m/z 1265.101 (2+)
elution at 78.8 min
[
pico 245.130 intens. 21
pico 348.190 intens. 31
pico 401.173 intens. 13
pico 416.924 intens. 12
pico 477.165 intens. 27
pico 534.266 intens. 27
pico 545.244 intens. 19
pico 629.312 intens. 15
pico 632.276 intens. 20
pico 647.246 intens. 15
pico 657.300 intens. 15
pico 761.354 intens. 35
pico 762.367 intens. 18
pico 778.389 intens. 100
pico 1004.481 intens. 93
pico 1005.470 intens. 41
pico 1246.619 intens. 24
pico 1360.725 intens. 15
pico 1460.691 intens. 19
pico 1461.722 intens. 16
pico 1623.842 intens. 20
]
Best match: AVDDYTLQYTLNQPEPFWNSK
How sure: 90%
Explained intensity: 59% | Backbone bonds with an ion: 6 of 20 | Organism: Streptococcus pneumoniae | Precursor neutral mass: 2528.187 Da | Order not fixed by the main ion series: A1-D4, Y5-Y9, T10-Q13, P14-E15, P16-F17, N19-K21
Assignments: 778.39 y6; 1004.48 y8; 761.35 y6-NH3; 348.19 y3; 534.27 y4; 245.13 int(PF); 1460.69 y12; 657.30 int(PEPFW); 401.17 b4

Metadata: The biological source of the sample is Streptococcus pneumoniae TIGR4. Proteolytic enzyme: trypsin. The peptides were measured on Q Exactive HF.